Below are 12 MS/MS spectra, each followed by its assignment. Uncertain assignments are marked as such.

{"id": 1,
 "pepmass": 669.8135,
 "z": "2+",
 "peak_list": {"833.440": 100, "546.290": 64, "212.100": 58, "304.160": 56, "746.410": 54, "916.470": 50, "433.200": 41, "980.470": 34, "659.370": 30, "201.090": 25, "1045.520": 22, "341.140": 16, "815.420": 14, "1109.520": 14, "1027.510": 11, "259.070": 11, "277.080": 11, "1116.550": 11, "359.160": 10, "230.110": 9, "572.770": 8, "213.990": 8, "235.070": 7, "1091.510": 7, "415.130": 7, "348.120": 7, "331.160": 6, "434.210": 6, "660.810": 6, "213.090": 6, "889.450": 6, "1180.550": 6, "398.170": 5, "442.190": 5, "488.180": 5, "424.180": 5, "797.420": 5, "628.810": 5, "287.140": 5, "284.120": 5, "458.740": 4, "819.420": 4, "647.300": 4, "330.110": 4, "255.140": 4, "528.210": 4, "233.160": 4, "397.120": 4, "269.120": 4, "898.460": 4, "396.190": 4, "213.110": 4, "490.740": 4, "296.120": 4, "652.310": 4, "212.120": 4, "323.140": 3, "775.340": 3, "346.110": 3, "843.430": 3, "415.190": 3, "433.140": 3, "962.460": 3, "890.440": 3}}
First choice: GTAEM(ox)SSILEER
P(correct): 0.99
Alternatives: none close
Explained peaks:
b3-H2O	212.100
b3	230.110
y2-NH3	287.140
y2	304.160
int. AEM(ox)-H2O	330.110
a4	331.160
b4-H2O	341.140
int. AEM(ox)	348.120
b4	359.160
y3-H2O	415.190
y3	433.200
b5-CH4SO	442.190
y8-CH4SO++	458.740
b5-H2O	488.180
y8++	490.740
y4	546.290
y5	659.370
precursor-H2O++	660.810
y6	746.410
b8-H2O	775.340
y7-H2O	815.420
y7	833.440
y8-CH4SO	916.470
y8-H2O	962.460
y8	980.470
y9-CH4SO	1045.520
y9-H2O	1091.510
y9	1109.520
y10-CH4SO	1116.550
y10	1180.550

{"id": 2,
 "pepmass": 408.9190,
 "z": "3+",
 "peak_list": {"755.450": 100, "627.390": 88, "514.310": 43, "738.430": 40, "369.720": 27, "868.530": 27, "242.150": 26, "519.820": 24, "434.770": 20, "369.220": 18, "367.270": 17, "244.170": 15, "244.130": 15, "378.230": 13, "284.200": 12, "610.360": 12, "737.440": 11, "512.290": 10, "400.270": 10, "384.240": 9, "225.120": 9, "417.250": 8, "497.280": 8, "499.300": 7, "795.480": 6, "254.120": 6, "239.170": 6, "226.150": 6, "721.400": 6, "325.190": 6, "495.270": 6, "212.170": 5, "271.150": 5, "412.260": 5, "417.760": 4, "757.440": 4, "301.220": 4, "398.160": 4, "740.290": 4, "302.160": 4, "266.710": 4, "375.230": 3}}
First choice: SVGLIQLNRPK
P(correct): 0.99
Alternatives: none close
Explained peaks:
int. IQ	242.150
b3	244.130
y2	244.170
int. NR	271.150
y6-NH3++	369.720
y6++	378.230
y3	400.270
y7++	434.770
y4-NH3	497.280
int. QLNR	512.290
y4	514.310
y9++	519.820
y5-NH3	610.360
y5	627.390
y6-NH3	738.430
y6	755.450
y7	868.530

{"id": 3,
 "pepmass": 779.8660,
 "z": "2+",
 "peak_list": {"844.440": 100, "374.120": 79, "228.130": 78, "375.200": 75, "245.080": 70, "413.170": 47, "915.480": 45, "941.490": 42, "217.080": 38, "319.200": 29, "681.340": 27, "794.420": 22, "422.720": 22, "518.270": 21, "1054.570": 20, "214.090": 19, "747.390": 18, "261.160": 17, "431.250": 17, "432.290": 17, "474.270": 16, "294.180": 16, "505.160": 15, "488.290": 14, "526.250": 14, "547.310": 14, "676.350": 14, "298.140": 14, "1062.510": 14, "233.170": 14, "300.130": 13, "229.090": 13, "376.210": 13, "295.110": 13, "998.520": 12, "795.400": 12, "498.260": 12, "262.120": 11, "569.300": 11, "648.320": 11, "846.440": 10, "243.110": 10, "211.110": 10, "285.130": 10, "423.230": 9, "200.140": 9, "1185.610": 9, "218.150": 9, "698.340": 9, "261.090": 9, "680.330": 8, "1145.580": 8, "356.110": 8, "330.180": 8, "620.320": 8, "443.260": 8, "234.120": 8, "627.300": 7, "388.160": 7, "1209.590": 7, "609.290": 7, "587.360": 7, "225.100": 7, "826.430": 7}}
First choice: DEEMLFIYSHFK
P(correct): 0.99
Alternatives: none close
Explained peaks:
a2	217.080
b2	245.080
y2	294.180
b3-H2O	356.110
b3	374.120
int. YSH	388.160
b4	505.160
y4	518.270
y5	681.340
y6	794.420
y7	941.490
y8	1054.570
y9	1185.610

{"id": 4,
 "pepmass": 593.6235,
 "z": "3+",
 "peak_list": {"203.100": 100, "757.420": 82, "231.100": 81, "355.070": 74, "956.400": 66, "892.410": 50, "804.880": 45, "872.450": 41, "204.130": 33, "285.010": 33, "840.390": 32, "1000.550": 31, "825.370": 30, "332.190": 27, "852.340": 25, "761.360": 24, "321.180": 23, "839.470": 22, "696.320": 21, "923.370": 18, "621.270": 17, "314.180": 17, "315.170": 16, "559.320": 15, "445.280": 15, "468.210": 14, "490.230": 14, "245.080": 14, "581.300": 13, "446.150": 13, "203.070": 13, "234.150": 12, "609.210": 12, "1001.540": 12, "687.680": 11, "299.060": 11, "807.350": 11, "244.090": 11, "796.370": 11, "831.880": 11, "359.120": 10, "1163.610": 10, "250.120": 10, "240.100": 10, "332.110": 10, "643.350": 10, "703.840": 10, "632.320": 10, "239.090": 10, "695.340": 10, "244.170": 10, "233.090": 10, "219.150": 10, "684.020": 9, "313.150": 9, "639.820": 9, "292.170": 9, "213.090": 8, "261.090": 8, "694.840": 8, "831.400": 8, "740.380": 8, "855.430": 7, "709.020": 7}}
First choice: VASDENYKDPTNLQGK
P(correct): 0.99
Alternatives: none close
Explained peaks:
int. PTN	313.150
y3-H2O	314.180
y3-NH3	315.170
int. SDE	332.110
y3	332.190
int. DEN	359.120
y4	445.280
int. SDEN	446.150
y5	559.320
y6-NH3	643.350
y12-H2O++	694.840
y12-NH3++	695.340
y12++	703.840
y7-NH3	740.380
y7	757.420
y13++	761.360
y14-NH3++	796.370
y14++	804.880
y15-H2O++	831.400
y15-NH3++	831.880
y15++	840.390
y8-NH3	855.430
y8	872.450
y9	1000.550
y10	1163.610

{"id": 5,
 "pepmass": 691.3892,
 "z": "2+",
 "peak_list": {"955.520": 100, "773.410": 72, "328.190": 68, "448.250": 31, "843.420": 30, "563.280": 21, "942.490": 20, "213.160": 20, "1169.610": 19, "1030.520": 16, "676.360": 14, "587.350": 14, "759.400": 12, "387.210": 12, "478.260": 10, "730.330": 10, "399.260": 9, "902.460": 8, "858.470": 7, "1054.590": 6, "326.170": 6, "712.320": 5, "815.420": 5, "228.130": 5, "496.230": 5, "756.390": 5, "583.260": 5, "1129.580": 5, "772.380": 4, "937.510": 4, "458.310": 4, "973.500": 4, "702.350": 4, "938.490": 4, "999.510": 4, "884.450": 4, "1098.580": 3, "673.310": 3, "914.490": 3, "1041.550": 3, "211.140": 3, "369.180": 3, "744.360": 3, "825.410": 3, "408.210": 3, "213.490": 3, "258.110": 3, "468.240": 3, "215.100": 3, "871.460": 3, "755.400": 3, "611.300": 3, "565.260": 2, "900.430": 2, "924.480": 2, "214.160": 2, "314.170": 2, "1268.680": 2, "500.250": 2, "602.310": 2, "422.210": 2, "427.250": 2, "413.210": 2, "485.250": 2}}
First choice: IVDVPVGDELLGR
P(correct): 0.99
Alternatives: none close
Explained peaks:
b2	213.160
int. VDV	314.170
b3	328.190
int. PVGD	369.180
a4	399.260
b4	427.250
y4	458.310
y9++	478.260
y5	587.350
int. PVGDEL	611.300
y7	759.400
y8	858.470
b9	924.480
y9-H2O	937.510
y9-NH3	938.490
y9	955.520
y10	1054.590
y11	1169.610
y12	1268.680

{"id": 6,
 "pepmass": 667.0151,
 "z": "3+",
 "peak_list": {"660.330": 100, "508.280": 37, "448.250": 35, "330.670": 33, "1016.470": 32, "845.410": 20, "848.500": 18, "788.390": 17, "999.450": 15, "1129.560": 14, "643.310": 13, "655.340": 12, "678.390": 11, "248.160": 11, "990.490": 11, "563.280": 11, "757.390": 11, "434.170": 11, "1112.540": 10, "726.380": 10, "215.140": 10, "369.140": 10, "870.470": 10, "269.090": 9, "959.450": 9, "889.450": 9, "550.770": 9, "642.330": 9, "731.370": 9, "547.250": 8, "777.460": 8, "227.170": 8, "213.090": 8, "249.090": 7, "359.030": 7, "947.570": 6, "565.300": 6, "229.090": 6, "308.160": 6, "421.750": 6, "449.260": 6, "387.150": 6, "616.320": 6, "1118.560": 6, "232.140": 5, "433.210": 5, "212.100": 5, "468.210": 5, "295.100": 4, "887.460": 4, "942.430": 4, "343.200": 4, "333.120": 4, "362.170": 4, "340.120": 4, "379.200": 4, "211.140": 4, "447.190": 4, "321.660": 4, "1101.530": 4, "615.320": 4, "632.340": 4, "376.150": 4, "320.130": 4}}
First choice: ILTM(ox)ANPIIGNGGAPDTTAR
P(correct): 0.85
Alternatives: ILTMANP(ox)IIGNGGAPDTTAR (0.10)
The fragments leave the site open.
Explained peaks (first sequence):
int. LT	215.140
int. TM(ox)	249.090
y6-H2O++	321.660
y6++	330.670
int. M(ox)AN	333.120
int. LTM(ox)A	433.210
int. TM(ox)AN	434.170
y4	448.250
y5	563.280
a6	632.340
b6-H2O	642.330
b6-NH3	643.310
b6	660.330
y7	731.370
b7	757.390
y8	788.390
y9	845.410
b8	870.470
y10-NH3	942.430
y10	959.450
y11-NH3	999.450
y11	1016.470
y12-NH3	1112.540
y12	1129.560

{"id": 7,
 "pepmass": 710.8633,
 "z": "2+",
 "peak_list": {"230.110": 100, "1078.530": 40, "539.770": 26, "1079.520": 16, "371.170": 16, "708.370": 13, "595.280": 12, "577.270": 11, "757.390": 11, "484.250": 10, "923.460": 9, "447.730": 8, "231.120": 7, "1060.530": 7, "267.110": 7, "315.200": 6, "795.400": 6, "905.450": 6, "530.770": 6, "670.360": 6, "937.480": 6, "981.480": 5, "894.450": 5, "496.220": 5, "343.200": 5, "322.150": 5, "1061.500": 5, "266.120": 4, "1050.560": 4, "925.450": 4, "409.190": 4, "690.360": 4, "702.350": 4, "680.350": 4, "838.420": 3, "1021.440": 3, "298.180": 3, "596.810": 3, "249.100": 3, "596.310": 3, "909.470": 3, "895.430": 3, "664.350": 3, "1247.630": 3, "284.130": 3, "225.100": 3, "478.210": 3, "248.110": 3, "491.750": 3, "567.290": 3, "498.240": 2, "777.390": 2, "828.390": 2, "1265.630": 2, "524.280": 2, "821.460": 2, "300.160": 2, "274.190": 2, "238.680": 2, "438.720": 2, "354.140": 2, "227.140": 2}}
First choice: SAALPSHSSVISQH
P(correct): 0.99
Alternatives: none close
Explained peaks:
int. SH	225.100
b3	230.110
y2-NH3	267.110
y2	284.130
int. LPS	298.180
int. PSH	322.150
b4	343.200
y3-NH3	354.140
y3	371.170
y8-H2O++	438.720
y8++	447.730
y4	484.250
int. PSHSS	496.220
y10-H2O++	530.770
y10++	539.770
y11++	596.310
y11++ isotope	596.810
b7	664.350
y6	670.360
precursor-NH3++	702.350
y7	757.390
b9	838.420
y8	894.450
b10	937.480
y9	981.480
b11	1050.560
y10-H2O	1060.530
y10-NH3	1061.500
y10	1078.530
b13-H2O	1247.630
b13	1265.630

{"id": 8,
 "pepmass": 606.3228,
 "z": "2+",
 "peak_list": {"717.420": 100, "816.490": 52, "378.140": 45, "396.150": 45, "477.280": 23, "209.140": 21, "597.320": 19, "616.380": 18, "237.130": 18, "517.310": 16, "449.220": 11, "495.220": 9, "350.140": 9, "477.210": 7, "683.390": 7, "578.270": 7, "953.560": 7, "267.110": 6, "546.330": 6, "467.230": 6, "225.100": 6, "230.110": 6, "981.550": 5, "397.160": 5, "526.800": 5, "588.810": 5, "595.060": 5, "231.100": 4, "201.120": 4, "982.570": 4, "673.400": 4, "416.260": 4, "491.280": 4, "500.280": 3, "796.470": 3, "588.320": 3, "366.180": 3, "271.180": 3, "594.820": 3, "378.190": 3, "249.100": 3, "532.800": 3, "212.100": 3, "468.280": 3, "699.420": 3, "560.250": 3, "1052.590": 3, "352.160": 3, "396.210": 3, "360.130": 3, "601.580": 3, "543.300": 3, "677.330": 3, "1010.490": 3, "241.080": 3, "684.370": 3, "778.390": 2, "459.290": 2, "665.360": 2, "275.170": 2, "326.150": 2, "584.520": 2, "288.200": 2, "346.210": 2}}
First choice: EEHVTVTQLR
P(correct): 0.99
Alternatives: none close
Explained peaks:
a2	231.100
b2-H2O	241.080
int. EH-H2O	249.100
int. EH	267.110
y2-NH3	271.180
y2	288.200
b3-H2O	378.140
b3	396.150
y3	416.260
y8-H2O++	468.280
b4-H2O	477.210
y8++	477.280
b4	495.220
y4-NH3	500.280
y4	517.310
y9-H2O++	532.800
precursor-H2O++	597.320
y5	616.380
b6-H2O	677.330
y6-H2O	699.420
y6	717.420
y7	816.490
y8	953.560

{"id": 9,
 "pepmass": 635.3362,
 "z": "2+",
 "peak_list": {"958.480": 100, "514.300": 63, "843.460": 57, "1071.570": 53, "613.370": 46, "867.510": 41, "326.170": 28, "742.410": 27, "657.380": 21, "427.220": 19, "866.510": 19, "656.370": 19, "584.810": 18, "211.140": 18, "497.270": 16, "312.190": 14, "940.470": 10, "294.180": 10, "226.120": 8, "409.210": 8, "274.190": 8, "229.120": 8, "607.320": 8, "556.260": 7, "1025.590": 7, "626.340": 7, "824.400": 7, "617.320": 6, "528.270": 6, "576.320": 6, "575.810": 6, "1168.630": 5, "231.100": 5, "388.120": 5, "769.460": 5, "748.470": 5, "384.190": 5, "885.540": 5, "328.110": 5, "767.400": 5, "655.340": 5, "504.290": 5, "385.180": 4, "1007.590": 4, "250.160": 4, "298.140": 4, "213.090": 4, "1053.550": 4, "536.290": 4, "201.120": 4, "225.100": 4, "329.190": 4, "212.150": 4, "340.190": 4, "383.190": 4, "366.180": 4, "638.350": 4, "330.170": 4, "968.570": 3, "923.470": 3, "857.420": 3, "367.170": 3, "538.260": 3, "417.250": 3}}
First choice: TPLDTEVPLER
P(correct): 0.99
Alternatives: none close
Explained peaks:
int. LD	229.120
int. TE	231.100
b3-H2O	294.180
b3	312.190
int. PLD	326.170
int. PLE	340.190
b4-H2O	409.210
y3	417.250
b4	427.220
y4-NH3	497.270
y4	514.300
b5	528.270
y9++	536.290
int. PLDTE	556.260
y10-H2O++	575.810
y10++	584.810
y5	613.370
precursor-H2O++	626.340
y6	742.410
y7	843.460
y8-H2O	940.470
y8	958.480
y9-H2O	1053.550
y9	1071.570
y10	1168.630

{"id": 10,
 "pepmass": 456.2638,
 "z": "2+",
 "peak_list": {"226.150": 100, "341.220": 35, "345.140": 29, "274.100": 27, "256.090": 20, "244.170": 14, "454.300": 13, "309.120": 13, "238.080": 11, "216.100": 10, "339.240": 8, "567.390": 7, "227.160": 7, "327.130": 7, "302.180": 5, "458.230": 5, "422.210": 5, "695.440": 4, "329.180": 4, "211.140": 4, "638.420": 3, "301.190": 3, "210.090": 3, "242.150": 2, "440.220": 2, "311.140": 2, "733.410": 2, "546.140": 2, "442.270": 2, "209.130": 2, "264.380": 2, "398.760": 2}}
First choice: ESGIAKIPP
P(correct): 0.55
Alternatives: ESGAIKIPP (0.10); something else (0.35)
The order of two neighbouring residues is in doubt.
Explained peaks (first sequence):
int. GIA	242.150
b3-H2O	256.090
b3	274.100
int. SGIA	329.180
int. KIP	339.240
y4	454.300
y6	638.420
y7	695.440

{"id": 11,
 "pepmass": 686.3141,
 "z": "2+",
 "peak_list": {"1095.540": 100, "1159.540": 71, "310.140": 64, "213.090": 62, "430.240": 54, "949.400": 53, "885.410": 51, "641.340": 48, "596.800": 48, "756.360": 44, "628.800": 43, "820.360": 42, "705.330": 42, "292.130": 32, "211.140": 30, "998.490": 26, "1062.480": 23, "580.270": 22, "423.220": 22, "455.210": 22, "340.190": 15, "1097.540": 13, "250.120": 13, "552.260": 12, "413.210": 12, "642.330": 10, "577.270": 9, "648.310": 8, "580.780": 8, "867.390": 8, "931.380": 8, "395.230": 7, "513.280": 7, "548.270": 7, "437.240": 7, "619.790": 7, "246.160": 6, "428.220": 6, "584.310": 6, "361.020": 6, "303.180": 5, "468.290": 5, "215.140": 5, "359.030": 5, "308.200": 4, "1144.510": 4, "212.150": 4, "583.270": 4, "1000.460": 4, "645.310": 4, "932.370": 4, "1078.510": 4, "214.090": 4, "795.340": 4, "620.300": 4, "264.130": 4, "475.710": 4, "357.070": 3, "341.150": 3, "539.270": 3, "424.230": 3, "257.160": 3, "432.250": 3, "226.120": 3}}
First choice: DPPLEDGAM(ox)PSAR
P(correct): 0.99
Alternatives: none close
Explained peaks:
b2	213.090
y2	246.160
b3-H2O	292.130
b3	310.140
a4	395.230
y4-NH3	413.210
b4	423.220
y4	430.240
int. PPLE	437.240
int. PLED	455.210
y11-CH4SO++	548.270
b5	552.260
y5	577.270
y11++	580.270
int. PLEDGA	583.270
y6-CH4SO	584.310
y12-CH4SO++	596.800
y12-H2O++	619.790
y12++	628.800
y6	648.310
y7	705.330
y8-CH4SO	756.360
b8	795.340
y8	820.360
y9-H2O	931.380
y9-NH3	932.370
y9	949.400
y10-CH4SO	998.490
y10	1062.480
y11-CH4SO	1095.540
y11	1159.540

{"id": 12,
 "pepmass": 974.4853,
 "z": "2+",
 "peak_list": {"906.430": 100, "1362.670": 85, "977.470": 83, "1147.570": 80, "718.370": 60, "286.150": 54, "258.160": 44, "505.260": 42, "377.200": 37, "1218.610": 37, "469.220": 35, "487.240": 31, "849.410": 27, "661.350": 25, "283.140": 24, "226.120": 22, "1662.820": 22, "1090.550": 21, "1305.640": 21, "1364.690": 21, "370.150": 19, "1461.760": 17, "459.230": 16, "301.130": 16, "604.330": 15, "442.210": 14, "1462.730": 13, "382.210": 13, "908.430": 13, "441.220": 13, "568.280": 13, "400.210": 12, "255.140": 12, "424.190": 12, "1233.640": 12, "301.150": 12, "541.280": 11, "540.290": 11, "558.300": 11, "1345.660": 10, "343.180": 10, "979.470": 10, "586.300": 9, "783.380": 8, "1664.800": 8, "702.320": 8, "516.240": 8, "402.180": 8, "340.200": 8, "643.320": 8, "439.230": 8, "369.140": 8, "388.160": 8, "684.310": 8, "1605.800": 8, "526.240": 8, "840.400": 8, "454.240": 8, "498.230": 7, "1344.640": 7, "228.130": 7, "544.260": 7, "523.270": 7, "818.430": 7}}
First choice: VWGGSVGSAGLAGMGGVQTEK
P(correct): 0.99
Alternatives: none close
Explained peaks:
a2	258.160
b2	286.150
int. WGG	301.130
int. GGSV	301.150
b3	343.180
y3	377.200
int. WGGS	388.160
b5-H2O	469.220
y4	505.260
a6	558.300
b6-H2O	568.280
b6	586.300
y5	604.330
b7	643.320
y6	661.350
y7	718.370
b9-H2O	783.380
b10-H2O	840.400
y8	849.410
y9	906.430
y10	977.470
y11	1090.550
y12	1147.570
y13	1218.610
y14	1305.640
b16	1344.640
y15-NH3	1345.660
y15	1362.670
y16	1461.760
y18	1605.800
y19	1662.820

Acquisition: Source organism: Rattus norvegicus. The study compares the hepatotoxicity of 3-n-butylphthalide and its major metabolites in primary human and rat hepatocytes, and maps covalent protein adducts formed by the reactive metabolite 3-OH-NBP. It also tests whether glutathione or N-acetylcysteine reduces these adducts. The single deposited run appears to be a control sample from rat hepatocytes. Protein cleavage by trypsin. The instrument in this experiment was Q Exactive HF-X.